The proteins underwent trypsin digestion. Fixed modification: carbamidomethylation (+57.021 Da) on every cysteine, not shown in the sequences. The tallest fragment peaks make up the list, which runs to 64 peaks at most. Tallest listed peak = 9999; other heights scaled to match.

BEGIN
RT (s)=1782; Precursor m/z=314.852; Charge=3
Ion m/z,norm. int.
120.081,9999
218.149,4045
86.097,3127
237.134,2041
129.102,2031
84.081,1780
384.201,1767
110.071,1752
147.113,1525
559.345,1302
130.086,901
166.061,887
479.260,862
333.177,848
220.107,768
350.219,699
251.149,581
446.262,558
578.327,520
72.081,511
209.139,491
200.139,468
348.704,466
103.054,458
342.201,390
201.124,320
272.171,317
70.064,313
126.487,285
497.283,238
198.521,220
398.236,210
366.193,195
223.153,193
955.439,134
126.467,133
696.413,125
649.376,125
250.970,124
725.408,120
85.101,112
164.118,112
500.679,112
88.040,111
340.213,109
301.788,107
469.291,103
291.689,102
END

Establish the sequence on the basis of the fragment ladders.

The precursor m/z of 314.852 at charge 3+ translates to a neutral mass of 941.534 Da.

y series read C-terminus first; origin at water plus a proton (19.018):
y1 147.113: +128.095 = K
y2 218.149: +71.036 = A
y3 333.177: +115.028 = D
y4 446.262: +113.085 = L/I
y5 559.345: +113.083 = L/I
y6 696.413: +137.068 = H
Mass difference, last y ion to MH+: 246.13 = a gap consistent with F + V

Starting from a proton (1.007), the b series reads from the N-terminus:
b(n) 384.201: +383.194 = an unresolved gap
b(n) 497.283: +113.082 = L/I
b(n) 725.408: +228.125 = a gap consistent with D + L/I, or E + V
From the last b ion to the whole peptide (MH+ - H2O): 199.12 = a gap consistent with A + K

That gives <246.13>HLLDAK; these steps do not settle the rest. Any L could be I.

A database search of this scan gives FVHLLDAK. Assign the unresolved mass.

- FV: calculated 246.137, observed 246.13
Total: 941.533 Da calculated, 941.534 Da from the precursor.

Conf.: high
What each peak is:
72.08,immonium V
84.08,immonium K-NH3
86.10,immonium L/I
88.04,immonium D
110.07,immonium H
120.08,immonium F
129.10,y1-H2O
130.09,y1-NH3
147.11,y1
200.14,y2-H2O
201.12,y2-NH3
209.14,internal VH-CO
218.15,y2
223.15,internal HL-CO
237.13,internal VH
251.15,internal HL
333.18,y3
342.20,internal LLD
348.70,y6^2+
350.22,internal VHL
366.19,b3-H2O
384.20,b3
398.24,y7^2+
446.26,y4
469.29,a4
479.26,internal HLLD
497.28,b4
559.35,y5
696.41,y6
725.41,b6